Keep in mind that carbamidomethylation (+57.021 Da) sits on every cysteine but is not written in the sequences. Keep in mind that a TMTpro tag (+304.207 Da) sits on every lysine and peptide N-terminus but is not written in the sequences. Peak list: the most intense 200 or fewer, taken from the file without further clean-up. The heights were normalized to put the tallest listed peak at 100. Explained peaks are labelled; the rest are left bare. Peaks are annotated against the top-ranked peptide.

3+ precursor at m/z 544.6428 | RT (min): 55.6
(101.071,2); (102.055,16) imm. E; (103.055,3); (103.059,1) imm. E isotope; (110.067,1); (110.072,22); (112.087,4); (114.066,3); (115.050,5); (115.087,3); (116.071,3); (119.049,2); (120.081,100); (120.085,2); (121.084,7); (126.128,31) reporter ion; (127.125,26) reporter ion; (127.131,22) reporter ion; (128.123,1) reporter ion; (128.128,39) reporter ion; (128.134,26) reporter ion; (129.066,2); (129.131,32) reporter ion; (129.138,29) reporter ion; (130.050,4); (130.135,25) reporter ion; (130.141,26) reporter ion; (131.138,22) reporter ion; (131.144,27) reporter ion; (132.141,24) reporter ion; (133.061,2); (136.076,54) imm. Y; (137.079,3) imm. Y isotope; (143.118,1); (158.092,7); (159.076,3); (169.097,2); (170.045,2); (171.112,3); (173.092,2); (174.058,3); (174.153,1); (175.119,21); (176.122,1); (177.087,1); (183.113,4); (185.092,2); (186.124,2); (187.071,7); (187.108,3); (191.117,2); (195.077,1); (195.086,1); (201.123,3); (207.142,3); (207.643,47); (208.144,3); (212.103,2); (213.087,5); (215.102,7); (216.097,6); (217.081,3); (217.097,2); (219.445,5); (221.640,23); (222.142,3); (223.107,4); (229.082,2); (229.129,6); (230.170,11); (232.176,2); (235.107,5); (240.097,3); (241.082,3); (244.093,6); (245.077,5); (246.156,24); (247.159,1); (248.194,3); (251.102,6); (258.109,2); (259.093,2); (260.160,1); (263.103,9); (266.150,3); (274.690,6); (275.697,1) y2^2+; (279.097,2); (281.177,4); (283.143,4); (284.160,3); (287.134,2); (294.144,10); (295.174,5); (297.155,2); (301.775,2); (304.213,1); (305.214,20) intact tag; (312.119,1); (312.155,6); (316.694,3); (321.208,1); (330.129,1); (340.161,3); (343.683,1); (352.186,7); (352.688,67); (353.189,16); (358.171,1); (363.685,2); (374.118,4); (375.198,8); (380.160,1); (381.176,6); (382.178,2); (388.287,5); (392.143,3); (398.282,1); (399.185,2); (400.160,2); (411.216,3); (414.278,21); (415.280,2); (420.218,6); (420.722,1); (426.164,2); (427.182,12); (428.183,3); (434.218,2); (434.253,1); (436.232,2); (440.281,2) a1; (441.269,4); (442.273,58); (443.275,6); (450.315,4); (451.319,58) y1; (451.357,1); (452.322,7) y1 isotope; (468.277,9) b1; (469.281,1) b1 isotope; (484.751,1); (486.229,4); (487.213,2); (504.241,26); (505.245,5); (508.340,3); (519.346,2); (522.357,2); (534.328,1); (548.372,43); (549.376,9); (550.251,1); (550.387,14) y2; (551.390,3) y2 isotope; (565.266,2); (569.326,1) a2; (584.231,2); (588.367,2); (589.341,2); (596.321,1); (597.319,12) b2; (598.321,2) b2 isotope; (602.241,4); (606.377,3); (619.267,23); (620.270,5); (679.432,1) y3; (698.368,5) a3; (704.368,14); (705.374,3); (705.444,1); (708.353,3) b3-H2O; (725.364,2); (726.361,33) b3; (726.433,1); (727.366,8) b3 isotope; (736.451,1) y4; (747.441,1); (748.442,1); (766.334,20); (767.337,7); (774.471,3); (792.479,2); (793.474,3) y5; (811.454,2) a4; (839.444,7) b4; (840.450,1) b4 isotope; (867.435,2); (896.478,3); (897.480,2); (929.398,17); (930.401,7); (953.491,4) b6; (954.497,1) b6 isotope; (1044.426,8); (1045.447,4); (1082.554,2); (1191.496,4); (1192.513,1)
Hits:
* YEELGGEVK [almost certain, 99%]
Modifications: only the fixed ones; Mass error: +0.1 ppm; Share of listed intensity explained: 38%; Precursor neutral mass: 1630.907 Da; Residues whose order the peaks leave open: none
Probably co-isolated: HFDYFDEEAR [z=3] - 175.12 is y1, 246.16 is y2, 375.20 is y3, 504.24 is y4, 589.34 is b2, 619.27 is y5, 704.37 is b3, 766.33 is y6, 867.44 is b4, 929.40 is y7, 1044.43 is y8, 1191.50 is y9

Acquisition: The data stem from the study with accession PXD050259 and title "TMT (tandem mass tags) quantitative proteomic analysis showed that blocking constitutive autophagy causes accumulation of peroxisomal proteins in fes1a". Sample organism: Arabidopsis thaliana. Protein digestion was performed with trypsin. The peptide ions were fragmented by HCD; the mass spectrometer was Q Exactive HF.